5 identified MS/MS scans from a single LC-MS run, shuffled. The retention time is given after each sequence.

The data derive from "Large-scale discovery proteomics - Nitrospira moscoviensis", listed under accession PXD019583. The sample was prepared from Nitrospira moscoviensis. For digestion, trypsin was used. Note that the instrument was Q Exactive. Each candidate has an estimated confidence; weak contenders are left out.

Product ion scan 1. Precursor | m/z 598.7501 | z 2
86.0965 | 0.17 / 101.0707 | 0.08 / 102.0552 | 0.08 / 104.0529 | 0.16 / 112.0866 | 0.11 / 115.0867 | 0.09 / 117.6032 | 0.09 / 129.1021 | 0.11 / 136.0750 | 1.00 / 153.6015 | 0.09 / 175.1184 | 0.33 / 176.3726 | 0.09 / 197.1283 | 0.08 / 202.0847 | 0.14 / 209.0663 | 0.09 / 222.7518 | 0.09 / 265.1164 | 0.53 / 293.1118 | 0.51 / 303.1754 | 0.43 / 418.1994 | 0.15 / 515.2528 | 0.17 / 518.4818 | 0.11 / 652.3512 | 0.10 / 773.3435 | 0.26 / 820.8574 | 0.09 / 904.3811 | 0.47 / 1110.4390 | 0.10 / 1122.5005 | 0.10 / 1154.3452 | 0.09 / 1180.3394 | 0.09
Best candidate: YEMGNSPN(+0.98)GAR, probability 0.99
Fragment annotation: 102.06 = imm(E); 104.05 = imm(M); 112.09 = imm(R-17); 136.08 = imm(Y); 175.12 = y1; 265.12 = a2; 293.11 = b2; 303.18 = y3; 418.20 = y4; 515.25 = y5; 773.34 = y8; 904.38 = y9
Elution time: 22.5 minutes

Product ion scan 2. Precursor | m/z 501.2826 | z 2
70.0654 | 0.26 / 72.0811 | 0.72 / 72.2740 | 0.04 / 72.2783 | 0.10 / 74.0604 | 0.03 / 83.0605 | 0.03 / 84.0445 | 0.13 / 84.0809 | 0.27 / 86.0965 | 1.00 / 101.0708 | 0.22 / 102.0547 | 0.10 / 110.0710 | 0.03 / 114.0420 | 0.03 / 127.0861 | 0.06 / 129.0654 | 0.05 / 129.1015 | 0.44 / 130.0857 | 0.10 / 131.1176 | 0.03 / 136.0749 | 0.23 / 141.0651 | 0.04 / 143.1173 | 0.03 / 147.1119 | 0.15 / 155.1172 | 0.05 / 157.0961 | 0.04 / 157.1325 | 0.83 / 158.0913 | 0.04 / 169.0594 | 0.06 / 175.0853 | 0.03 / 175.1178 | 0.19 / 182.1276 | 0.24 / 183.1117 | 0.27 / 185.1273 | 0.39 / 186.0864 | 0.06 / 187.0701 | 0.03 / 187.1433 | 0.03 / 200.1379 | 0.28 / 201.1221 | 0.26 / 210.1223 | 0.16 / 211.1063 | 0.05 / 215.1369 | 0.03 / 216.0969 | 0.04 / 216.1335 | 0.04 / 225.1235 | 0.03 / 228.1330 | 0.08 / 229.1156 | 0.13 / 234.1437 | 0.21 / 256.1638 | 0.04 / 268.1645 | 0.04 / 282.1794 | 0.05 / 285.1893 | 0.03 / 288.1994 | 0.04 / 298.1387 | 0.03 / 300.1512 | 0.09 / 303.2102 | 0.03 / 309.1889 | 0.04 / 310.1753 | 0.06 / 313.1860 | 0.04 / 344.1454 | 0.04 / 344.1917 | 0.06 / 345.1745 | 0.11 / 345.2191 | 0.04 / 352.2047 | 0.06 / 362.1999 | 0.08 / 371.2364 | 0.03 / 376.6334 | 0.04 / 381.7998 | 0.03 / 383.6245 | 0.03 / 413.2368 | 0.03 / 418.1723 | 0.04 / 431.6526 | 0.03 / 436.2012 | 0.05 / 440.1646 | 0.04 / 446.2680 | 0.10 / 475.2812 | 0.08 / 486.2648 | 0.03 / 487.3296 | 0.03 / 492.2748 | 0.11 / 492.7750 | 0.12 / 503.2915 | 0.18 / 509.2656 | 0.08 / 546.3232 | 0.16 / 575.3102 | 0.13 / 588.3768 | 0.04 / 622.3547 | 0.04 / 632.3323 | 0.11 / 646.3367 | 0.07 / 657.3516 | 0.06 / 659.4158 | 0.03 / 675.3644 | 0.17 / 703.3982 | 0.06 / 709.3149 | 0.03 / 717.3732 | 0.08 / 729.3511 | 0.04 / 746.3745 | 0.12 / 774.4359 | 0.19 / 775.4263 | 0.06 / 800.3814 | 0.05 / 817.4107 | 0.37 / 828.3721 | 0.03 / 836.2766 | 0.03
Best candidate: QVVEALQSK, probability 0.99
Fragment annotation: 72.08 = imm(V); 84.04 = imm(E-18); 84.08 = imm(K-17); 86.10 = imm(L/I); 101.07 = a1; 102.05 = imm(E); 129.10 = y1-18; 130.09 = y1-17; 147.11 = y1; 200.14 = a2; 210.12 = b2-18; 211.11 = b2-17; 216.13 = y2-18; 228.13 = b2; 234.14 = y2; 300.15 = VEA internal; 309.19 = b3-18; 310.18 = b3-17; 313.19 = ALQ internal; 344.19 = y3-18; 345.17 = y3-17; 362.20 = y3; 413.24 = VEAL internal; 475.28 = y4; 492.27 = precursor-18^2; 492.78 = precursor-17^2; 509.27 = b5-18; 546.32 = y5; 622.35 = b6-18; 657.35 = y6-18; 675.36 = y6; 774.44 = y7
Elution time: 20.9 minutes

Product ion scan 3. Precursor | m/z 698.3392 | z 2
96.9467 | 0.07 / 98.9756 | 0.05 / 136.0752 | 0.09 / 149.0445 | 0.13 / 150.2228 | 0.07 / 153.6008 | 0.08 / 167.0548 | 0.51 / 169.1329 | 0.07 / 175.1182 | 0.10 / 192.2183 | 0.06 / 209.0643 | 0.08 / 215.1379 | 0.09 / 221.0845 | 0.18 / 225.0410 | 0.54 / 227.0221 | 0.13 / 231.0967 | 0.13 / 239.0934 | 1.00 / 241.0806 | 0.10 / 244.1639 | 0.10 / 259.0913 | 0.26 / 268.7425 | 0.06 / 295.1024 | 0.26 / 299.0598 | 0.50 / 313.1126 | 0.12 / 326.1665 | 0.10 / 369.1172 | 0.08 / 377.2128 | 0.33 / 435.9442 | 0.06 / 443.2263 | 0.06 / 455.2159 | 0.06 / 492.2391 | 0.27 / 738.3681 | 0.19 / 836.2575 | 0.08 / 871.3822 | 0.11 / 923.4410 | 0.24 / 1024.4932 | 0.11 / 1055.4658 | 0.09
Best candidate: EELTGQFVN(+0.98)TTR, probability 0.99
Fragment annotation: 175.12 = y1; 231.10 = a2; 241.08 = b2-18; 259.09 = b2; 377.21 = y3; 455.22 = b4-18; 492.24 = y4; 738.37 = y6; 1024.49 = y9
Elution time: 47.7 minutes

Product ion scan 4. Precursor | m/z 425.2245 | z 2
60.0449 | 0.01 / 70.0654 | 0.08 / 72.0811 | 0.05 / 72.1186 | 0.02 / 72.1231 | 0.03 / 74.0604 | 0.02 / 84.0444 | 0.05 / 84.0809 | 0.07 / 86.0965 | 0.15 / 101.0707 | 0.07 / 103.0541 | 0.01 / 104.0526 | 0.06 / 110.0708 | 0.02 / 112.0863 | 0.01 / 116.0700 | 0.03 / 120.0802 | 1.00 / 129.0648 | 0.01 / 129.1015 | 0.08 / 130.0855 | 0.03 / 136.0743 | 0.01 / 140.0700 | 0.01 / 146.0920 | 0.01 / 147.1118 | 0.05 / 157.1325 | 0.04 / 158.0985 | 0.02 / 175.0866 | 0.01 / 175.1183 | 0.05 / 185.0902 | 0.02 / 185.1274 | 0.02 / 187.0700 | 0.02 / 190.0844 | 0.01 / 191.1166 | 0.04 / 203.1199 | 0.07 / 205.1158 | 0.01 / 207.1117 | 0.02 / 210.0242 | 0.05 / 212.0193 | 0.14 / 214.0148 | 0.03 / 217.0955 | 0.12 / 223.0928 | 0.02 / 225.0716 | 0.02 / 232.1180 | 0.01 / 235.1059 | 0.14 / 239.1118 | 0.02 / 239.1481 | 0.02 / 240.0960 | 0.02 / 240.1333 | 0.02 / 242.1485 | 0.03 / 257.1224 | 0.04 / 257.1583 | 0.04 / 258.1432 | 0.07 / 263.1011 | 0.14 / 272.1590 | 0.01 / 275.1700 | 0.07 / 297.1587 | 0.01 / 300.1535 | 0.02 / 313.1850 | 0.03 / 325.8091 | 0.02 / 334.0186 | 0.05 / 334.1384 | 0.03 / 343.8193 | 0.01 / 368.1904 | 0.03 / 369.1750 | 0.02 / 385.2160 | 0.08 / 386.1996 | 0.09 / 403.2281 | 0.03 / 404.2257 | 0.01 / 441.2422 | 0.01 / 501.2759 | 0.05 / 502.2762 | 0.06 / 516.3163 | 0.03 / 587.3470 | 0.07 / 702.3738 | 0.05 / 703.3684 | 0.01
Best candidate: FDAIQQK, probability 0.99
Fragment annotation: 84.04 = imm(Q-17); 84.08 = imm(K-17); 86.10 = imm(L/I); 101.07 = imm(Q); 120.08 = imm(F); 129.10 = y1-18; 130.09 = y1-17; 147.11 = y1; 157.13 = AI-28 internal; 185.13 = AI internal; 187.07 = DA internal; 235.11 = a2; 242.15 = IQ internal; 257.12 = QQ internal; 257.16 = y2-18; 258.14 = y2-17; 263.10 = b2; 275.17 = y2; 300.15 = DAI internal; 313.19 = AIQ internal; 334.14 = b3; 385.22 = y3-18; 386.20 = y3-17; 403.23 = y3; 441.24 = AIQQ internal; 516.32 = y4; 587.35 = y5; 702.37 = y6
Elution time: 16.6 minutes

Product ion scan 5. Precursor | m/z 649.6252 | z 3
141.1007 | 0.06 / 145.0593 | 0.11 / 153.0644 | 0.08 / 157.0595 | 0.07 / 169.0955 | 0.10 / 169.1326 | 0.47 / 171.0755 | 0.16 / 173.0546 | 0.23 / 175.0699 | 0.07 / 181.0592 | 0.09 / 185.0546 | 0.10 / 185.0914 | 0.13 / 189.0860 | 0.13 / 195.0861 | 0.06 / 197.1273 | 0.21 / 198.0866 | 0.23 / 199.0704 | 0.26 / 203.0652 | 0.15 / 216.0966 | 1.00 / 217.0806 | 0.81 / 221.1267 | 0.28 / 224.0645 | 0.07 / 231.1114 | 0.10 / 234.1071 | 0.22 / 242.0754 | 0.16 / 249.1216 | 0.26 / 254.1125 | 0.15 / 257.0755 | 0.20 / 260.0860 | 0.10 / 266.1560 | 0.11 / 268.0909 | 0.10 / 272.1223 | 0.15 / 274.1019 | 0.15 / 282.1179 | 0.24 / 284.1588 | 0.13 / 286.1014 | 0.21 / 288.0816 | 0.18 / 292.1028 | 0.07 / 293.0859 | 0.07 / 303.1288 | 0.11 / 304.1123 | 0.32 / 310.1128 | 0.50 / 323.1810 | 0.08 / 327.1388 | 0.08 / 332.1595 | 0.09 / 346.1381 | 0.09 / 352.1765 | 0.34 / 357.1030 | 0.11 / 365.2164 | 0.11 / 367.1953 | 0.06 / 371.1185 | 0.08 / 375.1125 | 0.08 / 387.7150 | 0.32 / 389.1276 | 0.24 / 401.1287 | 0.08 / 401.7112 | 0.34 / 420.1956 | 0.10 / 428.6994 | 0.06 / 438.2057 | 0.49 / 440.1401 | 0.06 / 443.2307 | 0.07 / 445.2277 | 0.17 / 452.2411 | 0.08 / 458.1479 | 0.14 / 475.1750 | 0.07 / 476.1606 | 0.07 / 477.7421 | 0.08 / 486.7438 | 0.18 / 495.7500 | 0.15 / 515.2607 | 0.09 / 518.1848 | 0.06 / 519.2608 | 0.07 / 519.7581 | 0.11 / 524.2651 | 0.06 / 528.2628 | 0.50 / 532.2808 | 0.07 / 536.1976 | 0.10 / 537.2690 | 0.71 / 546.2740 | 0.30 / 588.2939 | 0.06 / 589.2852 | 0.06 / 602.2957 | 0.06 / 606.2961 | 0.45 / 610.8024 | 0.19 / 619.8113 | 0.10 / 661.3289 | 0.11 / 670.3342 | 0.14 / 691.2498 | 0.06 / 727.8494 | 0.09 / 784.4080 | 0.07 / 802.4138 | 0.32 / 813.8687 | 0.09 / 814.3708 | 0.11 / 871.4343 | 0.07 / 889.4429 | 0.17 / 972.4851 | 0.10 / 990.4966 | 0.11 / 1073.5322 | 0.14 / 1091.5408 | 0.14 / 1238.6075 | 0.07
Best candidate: N(+0.98)GHKPAPVSTTFTDGDSQS, probability 0.98
Fragment annotation: 141.10 = PA-28 internal; 145.06 = a2; 169.10 = PA internal; 169.13 = PV-28 internal; 171.08 = ST-18 internal; 173.05 = b2; 175.07 = DS-28 internal; 185.05 = DS-18 internal; 189.09 = ST internal; 195.09 = GH internal; 197.13 = PV internal; 203.07 = DS internal; 216.10 = y2-18; 217.08 = y2-17; 221.13 = TF-28 internal; 231.11 = TF-18 internal; 234.11 = y2; 242.08 = GDS-18 internal; 249.12 = TF internal; 260.09 = GDS internal; 274.10 = TDG internal; 282.12 = a3; 284.16 = PVS internal; 288.08 = DGD internal; 292.10 = b3-18; 293.09 = b3-17; 303.13 = y3-18; 304.11 = y3-17; 310.11 = b3; 323.18 = GHK internal; 352.18 = b7^2; 365.22 = PAPV internal; 375.11 = DGDS internal; 389.13 = TDGD internal; 401.71 = b8^2; 420.20 = b4-18; 438.21 = b4; 445.23 = b9^2; 475.18 = y5-18; 476.16 = y5-17; 486.74 = b10-18^2; 495.75 = b10^2; 537.27 = b11-18^2; 546.27 = b11^2; 606.30 = b6; 610.80 = b12-18^2; 619.81 = b12^2; 661.33 = b13-18^2; 670.33 = b13^2; 691.25 = y7-18; 727.85 = b14^2; 784.41 = b8-18; 802.41 = b8; 813.87 = b16^2; 814.37 = b16^2 13C; 871.43 = b9-18; 889.44 = b9; 972.49 = b10-18; 990.50 = b10; 1073.53 = b11-18; 1091.54 = b11; 1238.61 = b12
Elution time: 35.4 minutes